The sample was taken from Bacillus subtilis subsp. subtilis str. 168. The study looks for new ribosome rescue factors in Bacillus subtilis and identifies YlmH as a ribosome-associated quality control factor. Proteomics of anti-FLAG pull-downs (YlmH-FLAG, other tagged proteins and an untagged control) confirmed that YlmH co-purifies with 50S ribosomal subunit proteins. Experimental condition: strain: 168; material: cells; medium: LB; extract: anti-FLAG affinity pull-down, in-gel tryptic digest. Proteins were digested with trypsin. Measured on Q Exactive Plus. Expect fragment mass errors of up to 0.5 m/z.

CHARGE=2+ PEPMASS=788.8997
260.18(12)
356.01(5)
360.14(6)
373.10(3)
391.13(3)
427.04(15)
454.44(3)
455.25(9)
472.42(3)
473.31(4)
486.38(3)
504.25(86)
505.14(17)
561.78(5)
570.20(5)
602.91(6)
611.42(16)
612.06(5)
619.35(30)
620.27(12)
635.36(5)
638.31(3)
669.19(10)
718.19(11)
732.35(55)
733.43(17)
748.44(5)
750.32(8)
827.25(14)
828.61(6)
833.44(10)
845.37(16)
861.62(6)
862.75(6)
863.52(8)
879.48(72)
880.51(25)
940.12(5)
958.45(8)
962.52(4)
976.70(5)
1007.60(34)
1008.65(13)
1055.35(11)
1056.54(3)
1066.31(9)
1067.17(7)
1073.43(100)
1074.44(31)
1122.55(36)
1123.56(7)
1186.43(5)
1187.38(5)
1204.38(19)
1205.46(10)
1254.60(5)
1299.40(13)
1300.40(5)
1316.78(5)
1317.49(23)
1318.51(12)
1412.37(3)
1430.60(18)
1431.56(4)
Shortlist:
  [Gln->pyro-Glu]-QEDVDKFLDMIIK | very high
Modifications: cyclisation to pyroglutamate on the N-terminus | Formula: C71H113N15O23S | Explained intensity: 82% | Bond coverage: 11 of 12 | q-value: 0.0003 | From protein: Cell cycle protein GpsB (gpsB, P0CI74) | Location: 27-39 | Species: Bacillus subtilis | Measured neutral mass: 1575.785 Da | Order not shown by the fragments: Q1-E2
Identified fragments:
mz,ion
260.18,y2
356.01,b3
373.10,y3
427.04,a4
455.25,b4
486.38,y4-18
504.25,y4
505.14,y4 M+1
561.78,y9^2
570.20,b5
611.42,y10^2
619.35,y5
620.27,y5 M+1
669.19,y11^2
732.35,y6
733.43,y6 M+1
827.25,b7-18
845.37,b7
879.48,y7
880.51,y7 M+1
958.45,b8
1007.60,y8
1008.65,y8 M+1
1055.35,b9-18
1073.43,b9
1074.44,b9 M+1
1122.55,y9
1123.56,y9 M+1
1186.43,b10-18
1187.38,b10-17
1204.38,b10
1205.46,b10 M+1
1317.49,b11
1318.51,b11 M+1
1430.60,b12
1431.56,b12 M+1